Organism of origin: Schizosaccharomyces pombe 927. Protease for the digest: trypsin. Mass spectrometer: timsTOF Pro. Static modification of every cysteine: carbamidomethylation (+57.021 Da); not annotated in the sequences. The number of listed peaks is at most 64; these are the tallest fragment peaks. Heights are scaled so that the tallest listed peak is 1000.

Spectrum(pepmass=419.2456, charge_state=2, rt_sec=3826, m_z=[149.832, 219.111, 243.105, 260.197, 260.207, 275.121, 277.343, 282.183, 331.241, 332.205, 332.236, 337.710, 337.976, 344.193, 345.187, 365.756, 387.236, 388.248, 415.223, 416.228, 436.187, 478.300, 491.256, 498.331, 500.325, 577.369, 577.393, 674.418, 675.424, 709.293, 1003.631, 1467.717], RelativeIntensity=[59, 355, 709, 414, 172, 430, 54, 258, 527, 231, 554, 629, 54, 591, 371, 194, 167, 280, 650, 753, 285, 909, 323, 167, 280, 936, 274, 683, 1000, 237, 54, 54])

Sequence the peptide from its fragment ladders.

The precursor at m/z 419.2456 with charge 2+ has a neutral mass of 836.477 Da.

Take water plus a proton (19.018) as the start and read the y series from the C-terminus:
y2 260.197: +241.179 = a gap that fits K + L/I (order open)
y3 331.241: +71.044 = A
y4 478.300: +147.059 = F
y5 577.369: +99.069 = V
y6 674.418: +97.049 = P
Last y ion to MH+: 163.07 = Y

Partial sequence: YPVFA[241.179].

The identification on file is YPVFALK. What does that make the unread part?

LK weighs 241.179, for the gap of 241.179.
The whole peptide comes to 836.480 Da, against 836.477 measured.

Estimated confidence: 99%
Labelled peaks: 260.197: y2+, 331.241: y3+, 478.300: y4+, 577.369: y5+, 674.418: y6+, 337.710: y6++, 344.193: internal-PVF